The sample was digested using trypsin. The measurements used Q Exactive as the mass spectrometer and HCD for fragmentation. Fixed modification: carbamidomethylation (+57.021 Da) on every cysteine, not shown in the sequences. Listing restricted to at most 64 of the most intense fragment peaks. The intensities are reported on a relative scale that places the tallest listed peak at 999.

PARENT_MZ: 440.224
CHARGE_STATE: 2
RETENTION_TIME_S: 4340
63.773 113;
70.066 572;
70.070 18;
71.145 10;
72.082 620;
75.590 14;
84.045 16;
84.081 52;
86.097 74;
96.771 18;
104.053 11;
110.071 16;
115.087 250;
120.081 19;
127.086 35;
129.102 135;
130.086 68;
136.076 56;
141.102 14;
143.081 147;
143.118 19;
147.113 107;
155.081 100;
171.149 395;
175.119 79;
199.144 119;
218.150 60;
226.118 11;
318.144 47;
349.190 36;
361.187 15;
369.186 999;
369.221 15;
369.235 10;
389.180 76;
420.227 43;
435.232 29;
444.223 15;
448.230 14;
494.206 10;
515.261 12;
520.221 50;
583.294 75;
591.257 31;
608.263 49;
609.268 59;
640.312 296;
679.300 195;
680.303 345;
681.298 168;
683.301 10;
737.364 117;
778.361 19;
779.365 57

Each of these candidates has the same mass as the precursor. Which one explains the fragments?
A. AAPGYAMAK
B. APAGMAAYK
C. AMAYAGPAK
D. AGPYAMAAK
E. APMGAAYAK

AAPGYAMAK, choice A. Count the b and y ions that match: 9 for A, 3 for B, 2 for C, 6 for D and 2 for E.

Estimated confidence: 99%
Fragment assignments: immonium P (70.066); immonium K-NH3 (84.081); immonium M (104.053); a2 (115.087); internal PG-CO (127.086); y1-H2O (129.102); y1-NH3 (130.086); immonium Y (136.076); b2 (143.081); y1 (147.113); internal PG (155.081); y2 (218.150); internal APG (226.118); internal PGY (318.144); y3 (349.190); y7++ (369.186); internal APGY (389.180); y4 (420.227); internal PGYAM (520.221); y5 (583.294); internal PGYAMA (591.257); y6 (640.312); y7 (737.364)